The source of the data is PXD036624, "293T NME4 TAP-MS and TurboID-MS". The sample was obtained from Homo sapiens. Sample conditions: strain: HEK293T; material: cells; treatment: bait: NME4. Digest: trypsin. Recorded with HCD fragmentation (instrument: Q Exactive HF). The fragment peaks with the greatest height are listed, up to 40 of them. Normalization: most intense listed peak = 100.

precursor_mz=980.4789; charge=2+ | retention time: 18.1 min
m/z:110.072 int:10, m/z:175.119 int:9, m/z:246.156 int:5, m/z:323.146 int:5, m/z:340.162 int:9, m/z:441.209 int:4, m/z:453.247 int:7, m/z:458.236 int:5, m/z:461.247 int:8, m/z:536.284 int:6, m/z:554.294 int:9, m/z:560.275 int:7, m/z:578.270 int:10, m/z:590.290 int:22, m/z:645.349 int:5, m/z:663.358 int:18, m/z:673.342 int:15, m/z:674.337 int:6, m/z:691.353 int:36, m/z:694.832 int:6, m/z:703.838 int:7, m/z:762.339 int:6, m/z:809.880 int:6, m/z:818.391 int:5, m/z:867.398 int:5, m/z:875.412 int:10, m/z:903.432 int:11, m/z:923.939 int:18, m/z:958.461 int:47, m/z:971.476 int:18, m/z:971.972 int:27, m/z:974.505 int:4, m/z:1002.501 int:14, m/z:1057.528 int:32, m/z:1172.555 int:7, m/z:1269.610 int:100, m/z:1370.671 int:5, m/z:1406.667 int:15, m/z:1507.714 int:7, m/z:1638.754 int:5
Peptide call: LPNQTHPDVPVGDESQAR (confidence 0.99)
Elemental formula: C82H130N26O30
Mass error: -0.7 ppm
Bonds covered: 14 of 17
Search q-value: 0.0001
Taxon: Homo sapiens
Precursor neutral mass: 1958.943 Da
What each peak is:
immonium H: 110.072
y1: 175.119
y2: 246.156
int PNQ: 340.162
int PNQT: 441.209
b4: 453.247
y4: 461.247
b5-H2O: 536.284
b5: 554.294
y11-NH3^2: 578.270
y5: 590.290
a6: 663.358
b6-H2O: 673.342
b6: 691.353
y13-H2O^2: 694.832
y13^2: 703.838
y7: 762.339
y15-NH3^2: 809.880
y15^2: 818.391
y16^2: 875.412
b8: 903.432
y17^2: 923.939
y9: 958.461
p-H2O^2: 971.476
p-NH3^2: 971.972
a9: 974.505
b9: 1002.501
y10: 1057.528
y11: 1172.555
y12: 1269.610
b13: 1370.671
y13: 1406.667
y14: 1507.714